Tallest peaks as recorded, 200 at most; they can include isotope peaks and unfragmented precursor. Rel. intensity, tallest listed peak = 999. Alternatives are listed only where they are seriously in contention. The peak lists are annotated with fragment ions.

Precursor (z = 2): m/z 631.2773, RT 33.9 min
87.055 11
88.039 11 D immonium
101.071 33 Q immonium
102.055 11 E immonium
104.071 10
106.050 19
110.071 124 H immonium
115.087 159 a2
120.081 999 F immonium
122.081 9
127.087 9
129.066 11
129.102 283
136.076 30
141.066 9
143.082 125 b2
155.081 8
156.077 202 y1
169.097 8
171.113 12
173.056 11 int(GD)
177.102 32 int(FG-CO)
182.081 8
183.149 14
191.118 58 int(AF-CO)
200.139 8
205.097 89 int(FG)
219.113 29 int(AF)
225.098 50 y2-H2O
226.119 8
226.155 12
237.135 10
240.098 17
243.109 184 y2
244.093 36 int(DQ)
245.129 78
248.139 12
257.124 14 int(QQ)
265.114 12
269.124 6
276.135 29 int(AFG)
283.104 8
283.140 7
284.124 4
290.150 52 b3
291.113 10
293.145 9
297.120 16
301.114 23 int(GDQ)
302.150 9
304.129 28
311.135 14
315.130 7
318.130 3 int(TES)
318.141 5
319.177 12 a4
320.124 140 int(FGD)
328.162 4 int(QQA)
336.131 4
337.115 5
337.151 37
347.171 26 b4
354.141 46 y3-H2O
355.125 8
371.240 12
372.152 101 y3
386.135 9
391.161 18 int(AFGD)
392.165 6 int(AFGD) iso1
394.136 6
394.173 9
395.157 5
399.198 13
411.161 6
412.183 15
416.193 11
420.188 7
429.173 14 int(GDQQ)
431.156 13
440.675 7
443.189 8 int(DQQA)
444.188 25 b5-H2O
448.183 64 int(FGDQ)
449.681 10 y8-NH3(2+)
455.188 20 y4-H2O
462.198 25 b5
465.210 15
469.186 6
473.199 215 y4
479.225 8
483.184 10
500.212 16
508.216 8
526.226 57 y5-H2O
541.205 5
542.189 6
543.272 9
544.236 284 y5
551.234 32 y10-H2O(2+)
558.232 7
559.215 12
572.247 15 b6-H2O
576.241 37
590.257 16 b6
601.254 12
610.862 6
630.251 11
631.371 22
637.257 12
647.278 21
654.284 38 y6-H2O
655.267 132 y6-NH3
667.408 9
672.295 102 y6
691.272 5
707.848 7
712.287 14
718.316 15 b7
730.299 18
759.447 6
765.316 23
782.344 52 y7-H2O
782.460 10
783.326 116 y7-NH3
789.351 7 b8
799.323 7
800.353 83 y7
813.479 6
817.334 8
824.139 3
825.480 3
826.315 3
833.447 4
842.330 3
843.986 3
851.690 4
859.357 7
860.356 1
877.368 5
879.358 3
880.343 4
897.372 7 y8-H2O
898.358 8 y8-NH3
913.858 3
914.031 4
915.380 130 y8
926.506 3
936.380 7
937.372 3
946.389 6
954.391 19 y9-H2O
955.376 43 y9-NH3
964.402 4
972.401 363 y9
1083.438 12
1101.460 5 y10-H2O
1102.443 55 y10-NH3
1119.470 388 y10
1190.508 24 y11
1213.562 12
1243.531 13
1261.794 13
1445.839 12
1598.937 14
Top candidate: AAFGDQQATESH (very strong, 99%)
Molecular formula: C52H76N16O21
Error: +2.3 ppm
Cleavages seen: 11 of 11
Source protein: Aftiphilin (AFTPH, Q6ULP2)
Location: 586-597
Taxon: Homo sapiens

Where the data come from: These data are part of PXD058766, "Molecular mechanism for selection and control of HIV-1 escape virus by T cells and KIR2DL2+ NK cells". Species in the dataset: Homo sapiens and Human immunodeficiency virus 1. Experimental condition: strain: CD4.221-C*12:02; material: B lymphoblastoid cells; treatment: HIV-1 NL4-3 PolV472A infection; genotype: virus Pol V472A mutant; time: 3 days post infection; extract: HLA class I peptides (W6/32 immunoprecipitation); fraction: even fraction pool. The peptides were measured without protease digestion. The instrument used was Q Exactive HF.